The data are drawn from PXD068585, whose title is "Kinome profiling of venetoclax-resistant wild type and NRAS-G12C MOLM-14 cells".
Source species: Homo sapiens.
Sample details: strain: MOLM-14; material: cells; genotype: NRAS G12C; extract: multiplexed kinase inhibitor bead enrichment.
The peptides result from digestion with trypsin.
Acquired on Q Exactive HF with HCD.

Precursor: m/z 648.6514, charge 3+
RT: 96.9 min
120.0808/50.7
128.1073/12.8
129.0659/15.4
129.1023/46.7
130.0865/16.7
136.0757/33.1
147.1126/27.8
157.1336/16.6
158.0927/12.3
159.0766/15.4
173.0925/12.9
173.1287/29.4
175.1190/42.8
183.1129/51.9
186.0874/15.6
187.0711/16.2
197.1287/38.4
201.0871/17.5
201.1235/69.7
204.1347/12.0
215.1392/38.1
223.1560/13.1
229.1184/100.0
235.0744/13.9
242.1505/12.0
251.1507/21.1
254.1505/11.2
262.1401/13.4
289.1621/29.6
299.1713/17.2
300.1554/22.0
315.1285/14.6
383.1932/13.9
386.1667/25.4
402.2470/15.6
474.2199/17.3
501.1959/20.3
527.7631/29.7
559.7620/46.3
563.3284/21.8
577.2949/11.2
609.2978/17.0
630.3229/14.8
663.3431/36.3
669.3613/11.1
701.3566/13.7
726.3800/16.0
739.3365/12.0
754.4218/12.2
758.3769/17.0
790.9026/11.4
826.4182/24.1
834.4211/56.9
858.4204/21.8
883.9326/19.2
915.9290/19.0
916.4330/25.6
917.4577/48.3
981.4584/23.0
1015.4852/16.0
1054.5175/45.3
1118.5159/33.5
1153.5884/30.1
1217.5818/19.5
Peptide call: LDAENAIVHM[Oxidation]GGQW[Trp->Kynurenin]LGGR
Estimated confidence: 85%
PTMs: oxidation on M10 and oxidation to kynurenine on W14
Elemental formula: C82H130N26O27S
Theoretical neutral mass: 1942.9319 Da
Explained intensity: 55%
Cleavages seen: 12 of 17
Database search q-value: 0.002
Species: Homo sapiens
Neutral mass: 1942.932 Da
Order taken from the database: A6-I7, G11-W14
Fragment assignments: 229.1184 is b2 | 201.1235 is a2 | 834.4211 is y8 | 917.4577 is y9-CH4SO | 559.7620 is y10^2+ | 1054.5175 is y10-CH4SO | 175.1190 is y1 | 1118.5159 is y10 | 1153.5884 is y11-CH4SO | 527.7631 is y10-CH4SO^2+ | 289.1621 is y3 | 916.4330 is y17^2+ iso1 | 386.1667 is int AENA | 826.4182 is y16-CH4SO^2+ | 981.4584 is y9 | 300.1554 is b3 | 858.4204 is y16^2+ | 1217.5818 is y11 | 883.9326 is y17-CH4SO^2+ | 915.9290 is y17^2+ | 299.1713 is int NAI | 609.2978 is y11^2+ | 758.3769 is y14^2+ | 726.3800 is y14-CH4SO^2+ | 402.2470 is y4 | 315.1285 is int AEN | 701.3566 is y13^2+ | 158.0927 is y1-NH3 | 577.2949 is y11-CH4SO^2+ | 669.3613 is y13-CH4SO^2+